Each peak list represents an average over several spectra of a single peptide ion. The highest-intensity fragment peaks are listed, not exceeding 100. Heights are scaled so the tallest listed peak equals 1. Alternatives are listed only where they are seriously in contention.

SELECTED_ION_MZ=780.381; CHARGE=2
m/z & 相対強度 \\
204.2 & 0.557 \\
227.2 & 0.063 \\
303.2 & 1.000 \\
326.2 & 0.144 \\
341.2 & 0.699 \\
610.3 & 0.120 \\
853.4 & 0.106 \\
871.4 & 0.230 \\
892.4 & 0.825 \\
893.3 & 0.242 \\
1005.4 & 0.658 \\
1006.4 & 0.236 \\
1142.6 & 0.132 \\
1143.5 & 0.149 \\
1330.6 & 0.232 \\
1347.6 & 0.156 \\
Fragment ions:
303.2  y2 +QR
892.4  y7
1005.4  y8 +I
610.3  y10++ +LT
1347.6  y11 +Q
341.2  b3 +LVQ
1142.6  b10
1330.6  y11-NH3
893.3  y7 isotope
1006.4  y8 isotope
What it could be:
  LVQLTIDDEDDQR (99%)
Molecular formula: C64H106N18O27
Theoretical neutral mass: 1558.7475 Da
Intensity explained: 77%
Source protein: DNA topoisomerase 4 subunit B (parE, P20083)
Position in protein: 586-598

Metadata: Sample from Escherichia coli. The data were collected using HCD fragmentation. The fragment scans are low resolution (about ±0.5 m/z).